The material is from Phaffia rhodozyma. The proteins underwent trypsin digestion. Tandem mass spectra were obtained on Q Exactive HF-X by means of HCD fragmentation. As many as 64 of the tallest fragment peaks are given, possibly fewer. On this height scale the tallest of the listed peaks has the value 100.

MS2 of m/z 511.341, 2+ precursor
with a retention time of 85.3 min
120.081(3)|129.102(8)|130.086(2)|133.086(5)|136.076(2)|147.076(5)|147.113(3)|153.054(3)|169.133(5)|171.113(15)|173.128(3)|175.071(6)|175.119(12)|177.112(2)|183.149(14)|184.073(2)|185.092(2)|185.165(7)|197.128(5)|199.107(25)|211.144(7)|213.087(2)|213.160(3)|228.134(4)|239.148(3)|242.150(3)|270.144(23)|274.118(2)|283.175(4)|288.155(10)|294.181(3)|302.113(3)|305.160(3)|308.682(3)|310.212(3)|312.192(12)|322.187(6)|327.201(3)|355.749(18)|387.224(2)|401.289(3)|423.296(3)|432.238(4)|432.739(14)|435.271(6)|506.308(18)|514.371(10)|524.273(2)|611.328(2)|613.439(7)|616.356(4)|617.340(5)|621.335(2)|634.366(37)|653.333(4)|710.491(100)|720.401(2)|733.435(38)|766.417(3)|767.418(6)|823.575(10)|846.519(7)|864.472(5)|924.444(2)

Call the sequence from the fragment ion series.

The neutral mass of the precursor (m/z 511.341, 2+) is 1020.667 Da.

Here is the y series, read from the C-terminus and starting from water plus a proton (19.018):
y1 175.119: +156.101 = R
y3 401.289: +226.170 = perhaps L/I + L/I
y4 514.371: +113.082 = L/I
y5 613.439: +99.068 = V
y6 710.491: +97.052 = P
y7 823.575: +113.084 = L/I
How far from the last y ion to MH+? 198.10 = maybe P + T; order not shown

b ions read from the N-terminal end; the starting point is a proton (1.007):
b2 199.107: +198.100 = maybe P + T; order not shown
b3 312.192: +113.085 = L/I

These singly charged ions give only part of the sequence: [198.100 Da]LPVL[226.170 Da]R. L stands for leucine or isoleucine, which have the same mass.

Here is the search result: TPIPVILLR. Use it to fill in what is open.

TP weighs 198.100, for the gap of 198.100.
LL weighs 226.168, for the gap of 226.170.
Its calculated mass is 1020.670 Da, and the precursor gives 1020.667.

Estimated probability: 99%
Annotation:
mz,ion
171.113,a2
175.119,y1
199.107,b2
294.181,b3-H2O
310.212,internal IPV
312.192,b3
355.749,y6++
401.289,y3
423.296,internal IPVI
514.371,y4
613.439,y5
710.491,y6
823.575,y7
Likely co-fragmented peptide: SSIVQALFR, charge 2, m/z 510.80; its peaks: b2 175.071, b3 288.155, y2 322.187, b4 387.224, y3 435.271, y4 506.308, y5 634.366, y6 733.435, y7 846.519